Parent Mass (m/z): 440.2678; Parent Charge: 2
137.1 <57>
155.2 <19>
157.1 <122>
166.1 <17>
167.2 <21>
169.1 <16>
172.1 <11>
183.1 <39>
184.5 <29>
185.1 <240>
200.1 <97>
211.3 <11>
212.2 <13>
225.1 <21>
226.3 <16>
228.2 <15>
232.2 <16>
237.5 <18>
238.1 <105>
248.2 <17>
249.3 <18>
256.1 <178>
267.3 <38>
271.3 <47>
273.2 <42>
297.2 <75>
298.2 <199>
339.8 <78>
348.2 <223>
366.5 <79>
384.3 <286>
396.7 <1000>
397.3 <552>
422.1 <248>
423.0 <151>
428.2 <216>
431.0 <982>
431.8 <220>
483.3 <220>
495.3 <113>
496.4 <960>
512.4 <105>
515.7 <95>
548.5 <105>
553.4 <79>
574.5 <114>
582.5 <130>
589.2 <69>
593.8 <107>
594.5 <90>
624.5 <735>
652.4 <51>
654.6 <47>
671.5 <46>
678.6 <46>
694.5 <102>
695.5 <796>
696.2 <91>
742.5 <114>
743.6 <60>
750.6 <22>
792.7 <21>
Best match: SPAQVVLR(+10) [99%]
Calculated monoisotopic mass: 878.5213 Da | Error: -0.3 ppm | Intensity explained: 69% | Backbone bonds with an ion: 6 of 7 | Protein: Oxidoreductase (NWMN_1678, A0A0H3KH77) | Location: 214-221 | Organism: Staphylococcus aureus
Assignments: 157.1 (a2), 185.1 (b2 or y1), 238.1 (b3-18), 256.1 (b3), 298.2 (y2), 348.2 (y6^2+), 384.3 (b4), 396.7 (y7^2+), 397.3 (y3), 431.0 (precursor-18^2+), 483.3 (b5), 496.4 (y4), 582.5 (b6), 624.5 (y5), 695.5 (y6), 792.7 (y7)

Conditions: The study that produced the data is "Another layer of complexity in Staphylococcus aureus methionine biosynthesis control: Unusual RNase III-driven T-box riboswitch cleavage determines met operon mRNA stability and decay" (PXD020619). Origin (species): Staphylococcus aureus subsp. aureus str. Newman. Experimental condition: strain: Newman; material: cells; medium: chemically defined medium without methionine; treatment: methionine addition after methionine deprivation; dose: 10 mM methionine. Peptides were generated by digestion with trypsin. Fragment tolerance: 0.5 m/z.